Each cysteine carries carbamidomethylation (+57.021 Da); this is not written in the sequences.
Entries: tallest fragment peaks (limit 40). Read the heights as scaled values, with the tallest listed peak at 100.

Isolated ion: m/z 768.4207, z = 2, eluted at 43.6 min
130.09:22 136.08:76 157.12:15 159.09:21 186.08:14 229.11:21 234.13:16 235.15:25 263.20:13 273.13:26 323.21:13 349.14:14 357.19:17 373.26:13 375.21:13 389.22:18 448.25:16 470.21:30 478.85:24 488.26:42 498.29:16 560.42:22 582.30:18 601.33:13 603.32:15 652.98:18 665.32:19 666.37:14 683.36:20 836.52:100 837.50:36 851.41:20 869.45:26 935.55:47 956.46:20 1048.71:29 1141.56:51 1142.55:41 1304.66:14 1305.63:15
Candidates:
* LDTSAIVPYKVDSK 99%
Molecular formula: C69H114N16O23
Precursor mass error: +1.7 ppm
Backbone bonds with an ion: 8 of 13
Precursor neutral mass: 1534.827 Da
Order taken from the database: L1-D2, T3-S4, P8-K10, S13-K14
Fragment assignments:
| m/z | ion |
|---|---|
| 130.09 | y1-NH3 |
| 136.08 | imm. Y |
| 229.11 | b2 |
| 234.13 | y2 |
| 349.14 | y3 |
| 389.22 | a4 |
| 448.25 | y4 |
| 470.21 | b5-H2O |
| 488.26 | b5 |
| 560.42 | y10++ |
| 601.33 | b6 |
| 836.52 | y7 |
| 837.50 | y7 iso1 |
| 935.55 | y8 |
| 1048.71 | y9 |

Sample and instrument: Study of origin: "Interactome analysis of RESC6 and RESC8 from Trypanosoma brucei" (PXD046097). The sample under study is from Trypanosoma brucei. The sample: strain: procyclic form 29-13; material: mitochondrial extract; extract: streptavidin pulldown of biotinylated proteins; genotype: RESC6-TurboID, RESC14 RNAi. Digestion enzyme: trypsin. Instrument used: Orbitrap Fusion Lumos. Fragmentation used: HCD. Low-resolution MS/MS; allow 0.5 m/z on fragment masses.